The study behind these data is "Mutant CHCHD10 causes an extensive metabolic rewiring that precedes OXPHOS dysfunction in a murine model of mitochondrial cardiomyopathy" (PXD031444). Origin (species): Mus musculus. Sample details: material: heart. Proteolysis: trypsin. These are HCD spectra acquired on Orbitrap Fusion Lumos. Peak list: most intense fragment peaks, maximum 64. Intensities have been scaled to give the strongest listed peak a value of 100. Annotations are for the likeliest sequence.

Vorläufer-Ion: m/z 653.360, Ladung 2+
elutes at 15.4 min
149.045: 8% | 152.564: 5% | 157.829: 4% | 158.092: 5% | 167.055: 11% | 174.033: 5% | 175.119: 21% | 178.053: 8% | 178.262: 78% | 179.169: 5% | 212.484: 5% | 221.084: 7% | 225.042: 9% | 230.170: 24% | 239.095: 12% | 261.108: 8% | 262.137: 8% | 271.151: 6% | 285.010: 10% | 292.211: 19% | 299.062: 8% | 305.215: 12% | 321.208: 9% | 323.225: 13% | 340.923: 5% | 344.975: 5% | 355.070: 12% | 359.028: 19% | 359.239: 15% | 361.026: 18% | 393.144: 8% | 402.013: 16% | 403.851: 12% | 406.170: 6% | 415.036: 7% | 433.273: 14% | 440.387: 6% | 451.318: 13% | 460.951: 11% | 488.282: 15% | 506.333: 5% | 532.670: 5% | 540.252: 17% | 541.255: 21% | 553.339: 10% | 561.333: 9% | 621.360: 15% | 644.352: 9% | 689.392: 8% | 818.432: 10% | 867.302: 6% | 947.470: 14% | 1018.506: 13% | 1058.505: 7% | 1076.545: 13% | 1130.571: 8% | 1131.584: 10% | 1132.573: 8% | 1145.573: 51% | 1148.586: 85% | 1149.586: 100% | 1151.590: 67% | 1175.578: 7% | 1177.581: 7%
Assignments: {"y1 +R": 175.119, "y3 +AL": 359.239, "y4 +E": 488.282, "b1 +(tmtpro)-Q": 433.273, "b2 +Q": 561.333, "b3 +Q": 689.392, "b4 +E": 818.432, "b5 +E": 947.470, "b6 +A": 1018.506, "b7 +L": 1131.584, "y1-NH3": 158.092, "prec-H2O(2+)": 644.352, "intact tag": 305.215}
Call: (tmtpro)-QQQEEALR
Conf.: good, 90%
PTMs: a TMTpro tag on the N-terminus
Calculated monoisotopic mass: 1304.7009 Da
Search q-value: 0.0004
Protein: GRB10-interacting GYF protein 2 (Gigyf2, Q6Y7W8)
Measured neutral mass: 1304.705 Da
Order not shown by the fragments: none